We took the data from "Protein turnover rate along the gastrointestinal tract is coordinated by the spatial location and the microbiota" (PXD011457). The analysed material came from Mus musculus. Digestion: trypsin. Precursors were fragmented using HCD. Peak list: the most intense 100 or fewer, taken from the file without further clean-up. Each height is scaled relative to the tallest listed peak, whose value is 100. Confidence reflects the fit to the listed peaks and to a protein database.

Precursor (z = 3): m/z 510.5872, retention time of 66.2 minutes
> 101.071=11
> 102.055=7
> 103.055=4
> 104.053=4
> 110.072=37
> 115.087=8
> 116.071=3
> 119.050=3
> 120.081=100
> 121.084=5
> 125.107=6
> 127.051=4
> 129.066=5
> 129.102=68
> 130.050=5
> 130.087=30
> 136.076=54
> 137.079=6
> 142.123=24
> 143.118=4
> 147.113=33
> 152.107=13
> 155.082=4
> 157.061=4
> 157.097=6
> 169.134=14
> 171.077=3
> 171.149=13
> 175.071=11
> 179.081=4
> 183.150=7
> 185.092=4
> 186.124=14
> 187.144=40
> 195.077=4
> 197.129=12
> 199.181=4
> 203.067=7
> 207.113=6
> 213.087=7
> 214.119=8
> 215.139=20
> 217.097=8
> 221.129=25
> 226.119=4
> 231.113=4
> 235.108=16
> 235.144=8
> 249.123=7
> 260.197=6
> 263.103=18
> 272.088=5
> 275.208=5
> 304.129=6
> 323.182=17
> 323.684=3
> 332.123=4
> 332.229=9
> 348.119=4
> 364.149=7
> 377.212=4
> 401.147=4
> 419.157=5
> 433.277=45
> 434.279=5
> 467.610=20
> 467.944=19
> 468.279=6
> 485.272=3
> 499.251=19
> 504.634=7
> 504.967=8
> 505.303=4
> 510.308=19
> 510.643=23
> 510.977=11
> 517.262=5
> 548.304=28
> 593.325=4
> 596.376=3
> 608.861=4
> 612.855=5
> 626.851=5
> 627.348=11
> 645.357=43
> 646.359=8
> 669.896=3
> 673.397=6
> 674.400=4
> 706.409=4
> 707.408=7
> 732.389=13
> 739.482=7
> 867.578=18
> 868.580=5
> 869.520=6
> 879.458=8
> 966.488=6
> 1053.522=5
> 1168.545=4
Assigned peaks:
ion	m/z
y1	147.113
y2	275.208
y3	332.229
y4	433.277
y5	548.304
y6	645.357
y6++	323.182
y7	732.389
y8	879.458
y9	966.488
y10	1053.522
y11	1168.545
b2	215.139
y1-H2O	129.102
y1-NH3	130.087
y6-H2O	627.348
b2-H2O	197.129
a2	187.144
internal-TFD	364.149
internal-PN(deam)TGK	499.251
imm. F	120.081
imm. F isotope	121.084
y6++ isotope	323.684
y4 isotope	434.279
y6 isotope	646.359
Putative peptide: LTFDSSFSPN(deam)TGKK (prob. 0.99)
Calculated mass: 1528.7409 Da; Error: -0.8 ppm; Share of listed intensity explained: 45%; Backbone bonds with an ion: 12 of 13; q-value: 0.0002; From protein: Non-selective voltage-gated ion channel VDAC1 (Vdac1, Q60932); Protein positions: 110-123; Taxon: Mus musculus; Residues the ladder does not order: L1-T2